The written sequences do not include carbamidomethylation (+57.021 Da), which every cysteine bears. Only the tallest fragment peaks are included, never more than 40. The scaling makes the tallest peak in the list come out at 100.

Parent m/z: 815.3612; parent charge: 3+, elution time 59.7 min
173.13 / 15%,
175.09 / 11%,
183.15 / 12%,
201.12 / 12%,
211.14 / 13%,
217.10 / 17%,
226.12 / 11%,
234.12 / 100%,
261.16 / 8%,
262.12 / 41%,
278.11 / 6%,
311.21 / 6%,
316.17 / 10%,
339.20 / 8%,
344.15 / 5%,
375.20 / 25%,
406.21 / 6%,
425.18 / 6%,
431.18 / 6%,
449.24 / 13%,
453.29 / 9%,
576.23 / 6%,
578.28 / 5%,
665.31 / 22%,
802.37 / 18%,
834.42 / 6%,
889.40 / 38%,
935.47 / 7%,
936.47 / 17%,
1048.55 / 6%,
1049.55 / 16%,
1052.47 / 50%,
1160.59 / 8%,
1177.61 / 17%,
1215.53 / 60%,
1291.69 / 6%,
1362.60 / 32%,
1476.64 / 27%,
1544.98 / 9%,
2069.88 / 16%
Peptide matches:
* NFISLDDYNFYYSHSESTNK - secure
Modifications: none
Molecular formula: C110H150N26O38
Mass error: +0.5 ppm
Bond coverage: 12 of 19
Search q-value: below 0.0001
Protein: Signal peptide peptidase SppA (sppA, A0A0B7GW95)
Precursor neutral mass: 2443.062 Da
Order taken from the database: N1-F2, S4-Y8, S17-T18, N19-K20
Fragment assignments: y2 261.16, y4 449.24, y5 578.28, y6 665.31, y7 802.37, y8 889.40, y9 1052.47, y10 1215.53, y11 1362.60, y12 1476.64, y17 2069.88, b2 262.12, b3 375.20, a2 234.12, internal IS-CO 173.13, internal IS 201.12, internal YN 278.11, internal LDD 344.15, internal YNF 425.18, internal SLDD 431.18

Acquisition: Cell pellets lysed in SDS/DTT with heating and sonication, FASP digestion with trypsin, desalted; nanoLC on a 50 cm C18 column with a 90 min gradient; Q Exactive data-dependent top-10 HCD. Conditions of this sample: organism: Treponema phagedenis; material: cell pellet. Digestion: trypsin. Instrument used: Q Exactive.